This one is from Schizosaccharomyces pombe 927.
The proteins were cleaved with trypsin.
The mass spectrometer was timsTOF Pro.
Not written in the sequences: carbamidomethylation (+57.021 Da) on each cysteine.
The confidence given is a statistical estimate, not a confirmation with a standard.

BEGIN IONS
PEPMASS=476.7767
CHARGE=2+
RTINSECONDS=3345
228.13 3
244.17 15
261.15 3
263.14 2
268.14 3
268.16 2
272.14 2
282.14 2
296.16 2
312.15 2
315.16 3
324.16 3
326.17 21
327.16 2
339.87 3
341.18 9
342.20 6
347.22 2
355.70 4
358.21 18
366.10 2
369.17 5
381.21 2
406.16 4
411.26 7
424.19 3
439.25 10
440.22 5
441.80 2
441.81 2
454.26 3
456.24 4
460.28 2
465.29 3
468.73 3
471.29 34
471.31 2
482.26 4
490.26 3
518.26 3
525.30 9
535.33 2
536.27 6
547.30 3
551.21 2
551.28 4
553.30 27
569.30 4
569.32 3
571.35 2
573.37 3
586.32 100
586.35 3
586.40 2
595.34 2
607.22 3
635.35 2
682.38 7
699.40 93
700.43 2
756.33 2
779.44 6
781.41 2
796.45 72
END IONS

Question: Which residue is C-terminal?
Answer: Lysine, K.

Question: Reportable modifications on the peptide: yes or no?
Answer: Nope.

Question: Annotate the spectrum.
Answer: 586.32 y5, 699.40 y6, 796.45 y7, 471.29 y4, 553.30 PIDIN internal, 326.17 PID internal, 358.21 y3, 439.25 y8-H2O(2+), 341.18 y3-NH3, 682.38 y6-NH3, 342.20 IDI internal, 440.22 DINP internal, 482.26 b5, 569.30 y5-NH3, 456.24 IDIN internal, 454.26 y4-NH3, 595.34 b6

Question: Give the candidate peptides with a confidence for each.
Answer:
- GVPIDINPK: confident, 99%